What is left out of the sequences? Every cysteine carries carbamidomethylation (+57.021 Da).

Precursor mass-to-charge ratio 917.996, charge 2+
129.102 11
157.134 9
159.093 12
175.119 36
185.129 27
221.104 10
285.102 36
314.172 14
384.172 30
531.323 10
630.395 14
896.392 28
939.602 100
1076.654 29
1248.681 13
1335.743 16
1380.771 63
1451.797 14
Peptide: IAEWSGDHPLVVVASVR (confidence 0.99)
Mods: none
Molecular formula: C83H131N23O24
Monoisotopic mass: 1833.9737 Da
Intensity explained: 62%
Order not shown by the fragments: I1-A2, S5-D7, P9-V11, V13-V16
Peak identities: 175.119 y1 +R | 531.323 y5 | 630.395 y6 +V | 939.602 y9 +PLV | 1076.654 y10 +H | 1335.743 y13 +SGD | 185.129 b2 +IA | 314.172 b3 +E | 896.392 b8 | 157.134 a2 | 159.093 Imm-W

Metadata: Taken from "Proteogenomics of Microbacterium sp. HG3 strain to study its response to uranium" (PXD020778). The sample was taken from Microbacterium sp. Sample conditions: strain: HG3. The protease here was trypsin. Recorded on Q Exactive HF.